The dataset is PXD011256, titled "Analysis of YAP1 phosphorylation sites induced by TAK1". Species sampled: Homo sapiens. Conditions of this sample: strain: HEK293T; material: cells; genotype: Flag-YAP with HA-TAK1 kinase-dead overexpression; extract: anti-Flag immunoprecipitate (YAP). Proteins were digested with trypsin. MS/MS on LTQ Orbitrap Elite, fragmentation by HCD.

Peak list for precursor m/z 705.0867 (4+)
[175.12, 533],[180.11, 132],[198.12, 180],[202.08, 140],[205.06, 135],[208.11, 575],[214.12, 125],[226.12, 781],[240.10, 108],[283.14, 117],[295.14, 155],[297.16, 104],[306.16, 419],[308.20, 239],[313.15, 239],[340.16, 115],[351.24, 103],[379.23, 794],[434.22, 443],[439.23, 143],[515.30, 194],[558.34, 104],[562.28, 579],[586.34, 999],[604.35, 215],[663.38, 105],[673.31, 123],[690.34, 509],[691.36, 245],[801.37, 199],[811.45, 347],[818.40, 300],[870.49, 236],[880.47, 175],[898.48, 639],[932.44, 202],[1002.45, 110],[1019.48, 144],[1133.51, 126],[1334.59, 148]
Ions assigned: b6-H2O = 586.34 | int(PPLA) = 379.23 | b2 = 226.12 | b9 = 898.48 | y4 = 562.28 | b2-H2O = 208.11 | y1 = 175.12 | y5 = 690.34 | y3 = 434.22 | y2 = 306.16 | b8-H2O = 811.45 | y6 = 818.40 | int(PPL) = 308.20 | a9 = 870.49 | b6 = 604.35 | y7 = 932.44 | y6-NH3 = 801.37 | b5-H2O = 515.30 | a2 = 198.12 | b9-H2O = 880.47 | int(PQS[-18.0106]) = 295.14 | y12 = 1334.59 | y8 = 1019.48 | int(PQGGV) = 439.23 | int(SN) = 202.08 | int(M[+15.9949]G) = 205.06 | y9 = 1133.51 | int(GGV) = 214.12 | y5-NH3 = 673.31 | int(PQG) = 283.14 | int(PQGG) = 340.16 | y8-NH3 = 1002.45 | int(APQ) = 297.16
Interpretation: QPPPLAPQS[-18.0106]PQGGVM[+15.9949]GGSNSNQQQQMR (confidence 80%)
Observed mass: 2816.318 Da